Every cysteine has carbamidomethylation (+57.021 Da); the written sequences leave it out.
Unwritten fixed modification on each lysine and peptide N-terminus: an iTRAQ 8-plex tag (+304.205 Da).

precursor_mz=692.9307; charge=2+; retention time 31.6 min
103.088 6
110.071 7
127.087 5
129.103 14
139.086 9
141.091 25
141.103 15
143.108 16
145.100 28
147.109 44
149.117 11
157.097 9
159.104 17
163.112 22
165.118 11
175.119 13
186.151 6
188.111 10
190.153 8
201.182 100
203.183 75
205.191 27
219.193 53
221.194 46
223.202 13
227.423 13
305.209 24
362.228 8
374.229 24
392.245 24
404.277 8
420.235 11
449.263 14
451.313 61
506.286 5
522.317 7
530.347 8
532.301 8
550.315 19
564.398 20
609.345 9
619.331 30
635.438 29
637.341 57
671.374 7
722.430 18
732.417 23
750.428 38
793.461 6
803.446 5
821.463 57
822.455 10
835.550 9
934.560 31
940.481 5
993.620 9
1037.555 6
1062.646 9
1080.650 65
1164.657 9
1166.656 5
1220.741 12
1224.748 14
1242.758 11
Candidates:
* SGTSIALK, probability 0.99
Calculated mass: 1383.8547 Da
Error: -5.7 ppm
Explained intensity: 37%
Order not shown by the fragments: none
Fragment assignments: 451.313 is y1, 637.341 is b4, 821.463 is b6, 750.428 is b5, 934.560 is b7, 619.331 is b4-H2O, 635.438 is y3, 392.245 is b1, 305.209 is cleaved tag, 732.417 is b5-H2O, 564.398 is y2, 550.315 is b3, 722.430 is a5, 449.263 is b2, 835.550 is y5, 609.345 is a4, 993.620 is y7, 532.301 is b3-H2O, 522.317 is a3, 803.446 is b6-H2O

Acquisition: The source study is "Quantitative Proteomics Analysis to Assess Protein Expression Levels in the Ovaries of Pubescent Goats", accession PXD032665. Taxonomy: Capra hircus. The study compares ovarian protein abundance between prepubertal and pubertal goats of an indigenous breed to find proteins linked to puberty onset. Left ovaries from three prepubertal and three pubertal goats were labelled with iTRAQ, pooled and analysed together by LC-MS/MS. Conditions of this sample: strain: Anhui white goat; material: ovary; itraq mix: prepubertal and pubertal ovaries. Proteins were cut into peptides with trypsin. The peptides were measured on Q Exactive HF.